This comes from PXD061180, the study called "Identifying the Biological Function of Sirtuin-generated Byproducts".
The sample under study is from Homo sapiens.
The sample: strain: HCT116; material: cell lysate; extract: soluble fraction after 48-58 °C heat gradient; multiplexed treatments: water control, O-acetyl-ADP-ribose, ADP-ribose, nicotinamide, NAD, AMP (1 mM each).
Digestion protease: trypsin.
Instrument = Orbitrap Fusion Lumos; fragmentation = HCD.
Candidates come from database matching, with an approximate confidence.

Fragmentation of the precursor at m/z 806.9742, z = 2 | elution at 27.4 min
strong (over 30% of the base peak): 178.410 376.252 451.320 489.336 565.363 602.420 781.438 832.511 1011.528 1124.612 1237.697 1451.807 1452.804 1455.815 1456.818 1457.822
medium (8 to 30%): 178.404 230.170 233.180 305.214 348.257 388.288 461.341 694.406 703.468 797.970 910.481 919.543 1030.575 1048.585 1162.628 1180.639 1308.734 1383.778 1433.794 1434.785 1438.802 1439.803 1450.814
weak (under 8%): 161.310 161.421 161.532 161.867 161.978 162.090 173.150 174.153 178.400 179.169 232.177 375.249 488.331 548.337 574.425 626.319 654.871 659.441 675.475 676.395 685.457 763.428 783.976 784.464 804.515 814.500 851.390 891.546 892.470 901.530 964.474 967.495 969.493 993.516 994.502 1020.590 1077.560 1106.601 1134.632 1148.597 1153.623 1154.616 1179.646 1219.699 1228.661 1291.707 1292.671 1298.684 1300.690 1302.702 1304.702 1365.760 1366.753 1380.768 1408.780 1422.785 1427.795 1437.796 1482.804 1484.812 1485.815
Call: [TMTpro]-AILTESENK[TMTpro]
Reliability: near certain, 99%
Runners-up: none
PTMs: a TMTpro tag on the N-terminus and a TMTpro tag on K9
Formula: C58[13C]14H123N13[15N]4O23
Calculated mass: 1611.9329 Da
Explained intensity: 50%
Bonds covered: 8 of 8
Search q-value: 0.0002
Protein match: Golgin subfamily A member 4 (GOLGA4, Q13439)
Protein positions: 546-554
Species: Homo sapiens
Measured neutral mass: 1611.934 Da
Order not shown by the fragments: none
Annotation:
451.320,y1
565.363,y2
694.406,y3
781.438,y4
910.481,y5
1011.528,y6
1124.612,y7
1237.697,y8
376.252,b1
489.336,b2
602.420,b3
703.468,b4
832.511,b5
919.543,b6
1048.585,b7
1162.628,b8
548.337,y2-17
676.395,y3-18
763.428,y4-18
892.470,y5-18
993.516,y6-18
994.502,y6-17
1106.601,y7-18
685.457,b4-18
814.500,b5-18
901.530,b6-18
1030.575,b7-18
348.257,a1
461.341,a2
574.425,a3
675.475,a4
804.515,a5
891.546,a6
1020.590,a7
1134.632,a8
797.970,precursor-18(2+)
305.214,intact tag